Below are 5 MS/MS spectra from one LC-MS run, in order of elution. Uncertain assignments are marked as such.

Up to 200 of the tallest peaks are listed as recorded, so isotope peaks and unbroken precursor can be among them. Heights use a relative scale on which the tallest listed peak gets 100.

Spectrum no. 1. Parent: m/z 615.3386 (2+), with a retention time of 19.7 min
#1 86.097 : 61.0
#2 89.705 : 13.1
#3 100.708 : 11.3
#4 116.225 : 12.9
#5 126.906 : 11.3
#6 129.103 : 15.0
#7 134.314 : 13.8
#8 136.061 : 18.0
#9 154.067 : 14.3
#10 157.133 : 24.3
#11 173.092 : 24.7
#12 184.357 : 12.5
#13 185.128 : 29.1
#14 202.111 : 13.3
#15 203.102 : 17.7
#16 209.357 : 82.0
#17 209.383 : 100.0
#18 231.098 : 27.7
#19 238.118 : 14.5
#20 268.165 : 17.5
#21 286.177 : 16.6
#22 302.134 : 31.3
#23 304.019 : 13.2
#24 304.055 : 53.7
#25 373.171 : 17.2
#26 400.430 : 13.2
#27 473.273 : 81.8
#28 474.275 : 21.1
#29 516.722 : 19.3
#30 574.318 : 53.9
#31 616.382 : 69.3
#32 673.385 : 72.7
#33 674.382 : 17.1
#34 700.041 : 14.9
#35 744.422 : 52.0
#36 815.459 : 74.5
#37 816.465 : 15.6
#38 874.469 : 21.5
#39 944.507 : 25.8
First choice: LATEAAVTPASAK
Est. probability: 99%
Other candidates: none close
Protein match: tRNA binding domain-containing protein (TGRH88_001860, A0A7J6KFH2)
Fragment ions: immonium L/I 86.097 | y1-H2O 129.103 | a2 157.133 | internal AT 173.092 | b2 185.128 | internal TE-CO 203.102 | internal TE 231.098 | b3-H2O 268.165 | b3 286.177 | internal ATE 302.134 | internal ATEA 373.171 | y5 473.273 | y5 isotope 474.275 | y6 574.318 | y7 673.385 | y7 isotope 674.382 | y8 744.422 | y9 815.459 | y9 isotope 816.465 | y10 944.507

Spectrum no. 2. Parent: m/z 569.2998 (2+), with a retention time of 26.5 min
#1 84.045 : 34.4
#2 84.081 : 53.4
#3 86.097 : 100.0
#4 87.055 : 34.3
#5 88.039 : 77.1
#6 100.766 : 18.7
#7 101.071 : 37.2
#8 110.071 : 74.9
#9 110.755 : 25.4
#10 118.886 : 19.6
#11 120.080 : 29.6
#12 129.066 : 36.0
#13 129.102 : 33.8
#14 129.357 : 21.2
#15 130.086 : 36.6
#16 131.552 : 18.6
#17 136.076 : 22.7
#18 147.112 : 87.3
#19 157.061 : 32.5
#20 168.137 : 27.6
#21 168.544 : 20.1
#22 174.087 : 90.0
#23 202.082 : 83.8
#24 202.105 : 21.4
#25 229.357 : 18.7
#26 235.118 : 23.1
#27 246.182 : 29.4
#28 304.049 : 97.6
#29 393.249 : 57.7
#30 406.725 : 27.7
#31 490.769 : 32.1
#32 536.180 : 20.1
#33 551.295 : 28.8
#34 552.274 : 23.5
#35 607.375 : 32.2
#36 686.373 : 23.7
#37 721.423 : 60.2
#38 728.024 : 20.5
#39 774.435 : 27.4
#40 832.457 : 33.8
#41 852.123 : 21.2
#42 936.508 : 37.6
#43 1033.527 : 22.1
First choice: NSSQNTLFVK
Est. probability: 99%
Other candidates: none close
Fragment ions: immonium Q-NH3 84.045 | immonium K-NH3 84.081 | immonium L/I 86.097 | a1 87.055 | immonium Q 101.071 | immonium F 120.080 | y1-H2O 129.102 | y1-NH3 130.086 | y1 147.112 | a2 174.087 | b2 202.082 | y2 246.182 | y3 393.249 | y5 607.375 | y6 721.423 | y7-NH3 832.457 | y8 936.508

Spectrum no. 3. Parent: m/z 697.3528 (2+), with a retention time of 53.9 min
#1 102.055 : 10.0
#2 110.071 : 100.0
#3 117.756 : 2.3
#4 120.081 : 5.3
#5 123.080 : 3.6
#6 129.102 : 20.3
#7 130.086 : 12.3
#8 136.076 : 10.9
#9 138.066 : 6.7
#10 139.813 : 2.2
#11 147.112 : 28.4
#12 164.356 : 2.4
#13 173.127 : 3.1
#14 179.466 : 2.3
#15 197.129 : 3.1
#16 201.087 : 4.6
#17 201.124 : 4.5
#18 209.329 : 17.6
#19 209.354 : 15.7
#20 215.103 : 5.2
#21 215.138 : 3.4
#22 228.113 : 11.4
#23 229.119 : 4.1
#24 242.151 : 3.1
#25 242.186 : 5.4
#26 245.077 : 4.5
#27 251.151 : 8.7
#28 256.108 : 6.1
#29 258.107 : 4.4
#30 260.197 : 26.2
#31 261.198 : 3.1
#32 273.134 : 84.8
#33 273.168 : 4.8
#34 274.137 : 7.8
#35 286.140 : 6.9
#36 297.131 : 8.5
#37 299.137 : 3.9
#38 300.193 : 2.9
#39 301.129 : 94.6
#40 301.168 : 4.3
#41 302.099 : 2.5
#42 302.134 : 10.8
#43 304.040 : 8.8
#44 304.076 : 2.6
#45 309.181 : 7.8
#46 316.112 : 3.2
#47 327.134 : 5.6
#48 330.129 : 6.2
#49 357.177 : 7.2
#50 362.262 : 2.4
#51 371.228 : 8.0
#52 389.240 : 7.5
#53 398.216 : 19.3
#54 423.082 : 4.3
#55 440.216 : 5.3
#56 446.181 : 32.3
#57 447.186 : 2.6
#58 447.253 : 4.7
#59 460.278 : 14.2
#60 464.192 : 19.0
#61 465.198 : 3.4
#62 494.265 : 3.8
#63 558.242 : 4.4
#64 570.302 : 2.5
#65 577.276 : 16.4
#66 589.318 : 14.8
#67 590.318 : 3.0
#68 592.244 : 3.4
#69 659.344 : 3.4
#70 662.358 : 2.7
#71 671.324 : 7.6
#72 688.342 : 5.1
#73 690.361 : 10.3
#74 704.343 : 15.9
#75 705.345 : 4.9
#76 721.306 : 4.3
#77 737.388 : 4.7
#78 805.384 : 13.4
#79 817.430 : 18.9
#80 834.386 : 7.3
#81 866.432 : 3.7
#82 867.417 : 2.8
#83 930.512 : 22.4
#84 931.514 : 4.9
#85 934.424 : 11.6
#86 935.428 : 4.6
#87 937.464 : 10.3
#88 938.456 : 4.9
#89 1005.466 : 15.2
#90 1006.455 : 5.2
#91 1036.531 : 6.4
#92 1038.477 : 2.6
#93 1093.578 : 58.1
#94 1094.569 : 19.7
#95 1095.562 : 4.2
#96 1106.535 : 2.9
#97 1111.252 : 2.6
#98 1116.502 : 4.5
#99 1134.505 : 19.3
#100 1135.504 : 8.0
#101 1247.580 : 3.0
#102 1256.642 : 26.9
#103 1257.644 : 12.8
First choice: HYYLLDEAELK
Est. probability: 99%
Other candidates: none close
Protein match: Phosphoglycerate mutase (PGMII, S8GJT7)
Fragment ions: immonium E 102.055 | immonium H 110.071 | y1-H2O 129.102 | y1-NH3 130.086 | immonium Y 136.076 | y1 147.112 | internal EA 201.087 | internal LD-CO 201.124 | internal LD 229.119 | y2-H2O 242.186 | internal DE 245.077 | y2 260.197 | y2 isotope 261.198 | a2 273.134 | a2 isotope 274.137 | internal YY-CO 299.137 | b2 301.129 | b2 isotope 302.134 | internal DEA 316.112 | internal YY 327.134 | internal EAE 330.129 | y3-H2O 371.228 | y3 389.240 | internal YYL 440.216 | b3-H2O 446.181 | b3-H2O isotope 447.186 | y4 460.278 | b3 464.192 | b3 isotope 465.198 | b4 577.276 | y5 589.318 | y5 isotope 590.318 | parent-H2O 2+ 688.342 | b5 690.361 | y6 704.343 | y6 isotope 705.345 | b6 805.384 | y7 817.430 | y8 930.512 | y8 isotope 931.514 | b7 934.424 | b7 isotope 935.428 | b8 1005.466 | y9 1093.578 | b9-H2O 1116.502 | b9 1134.505 | b9 isotope 1135.504 | b10 1247.580 | y10 1256.642 | y10 isotope 1257.644

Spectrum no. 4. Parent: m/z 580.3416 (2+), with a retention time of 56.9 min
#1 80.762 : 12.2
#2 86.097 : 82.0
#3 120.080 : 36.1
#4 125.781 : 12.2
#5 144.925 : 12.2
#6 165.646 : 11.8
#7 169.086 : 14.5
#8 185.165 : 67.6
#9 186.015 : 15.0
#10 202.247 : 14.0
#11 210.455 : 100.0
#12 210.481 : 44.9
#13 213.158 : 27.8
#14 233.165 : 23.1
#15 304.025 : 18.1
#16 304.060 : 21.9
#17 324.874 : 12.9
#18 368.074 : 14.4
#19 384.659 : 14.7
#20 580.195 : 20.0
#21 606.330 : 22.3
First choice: LVDLIAVM[+15.9949]AAK
Est. probability: 60%
Other candidates: none close
Fragment ions: immonium L/I 86.097 | a2 185.165 | b2 213.158 | y6 606.330

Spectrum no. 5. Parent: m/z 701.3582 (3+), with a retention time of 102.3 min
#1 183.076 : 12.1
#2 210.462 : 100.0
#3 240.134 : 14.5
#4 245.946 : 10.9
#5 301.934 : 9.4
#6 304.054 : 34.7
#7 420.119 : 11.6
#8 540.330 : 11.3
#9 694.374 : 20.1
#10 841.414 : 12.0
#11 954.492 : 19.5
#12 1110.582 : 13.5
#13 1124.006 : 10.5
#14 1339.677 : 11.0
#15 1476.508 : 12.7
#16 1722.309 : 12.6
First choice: TGSAFFAPAAAGVLM[+15.9949]AEAYLK
Est. probability: 60%
Other candidates: none close
Fragment ions: internal APA 240.134 | y6 694.374 | y7 841.414 | y8 954.492 | y10 1110.582

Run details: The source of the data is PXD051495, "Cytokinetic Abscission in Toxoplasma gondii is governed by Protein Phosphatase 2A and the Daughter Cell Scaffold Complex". Taxon: Toxoplasma gondii. Protease used: trypsin. The instrument used was Q Exactive HF.